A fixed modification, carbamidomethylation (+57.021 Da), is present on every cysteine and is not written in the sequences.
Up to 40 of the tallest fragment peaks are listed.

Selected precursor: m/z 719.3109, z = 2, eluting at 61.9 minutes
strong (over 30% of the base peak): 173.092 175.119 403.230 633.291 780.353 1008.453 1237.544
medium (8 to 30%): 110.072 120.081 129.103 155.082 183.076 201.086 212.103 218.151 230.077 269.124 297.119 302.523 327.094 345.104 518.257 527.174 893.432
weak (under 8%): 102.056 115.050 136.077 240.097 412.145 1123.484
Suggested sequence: EAGGDDLFDDVER, very strong
Modified residues: none
Calculated monoisotopic mass: 1436.6056 Da
Error: +1.2 ppm
Cleavages seen: 9 of 12
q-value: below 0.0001
Residues whose order the peaks leave open: E1-A2, V11-E12
Assignments: 175.119 is y1+ | 403.230 is y3+ | 518.257 is y4+ | 633.291 is y5+ | 780.353 is y6+ | 893.432 is y7+ | 1008.453 is y8+ | 1123.484 is y9+ | 1237.544 is y11+ | 201.086 is b2+ | 183.076 is b2-H2O+ | 240.097 is b3-H2O+ | 297.119 is b4-H2O+ | 412.145 is b5-H2O+ | 527.174 is b6-H2O+ | 102.056 is a1+ | 173.092 is a2+ | 115.050 is internal-GG | 230.077 is internal-GGD | 345.104 is internal-GGDD | 120.081 is imm. F

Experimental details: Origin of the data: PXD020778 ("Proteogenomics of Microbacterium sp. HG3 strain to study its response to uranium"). The sample comes from Microbacterium sp. Experimental condition: strain: HG3. The protein sample was treated with trypsin for digestion. Measured on Q Exactive HF.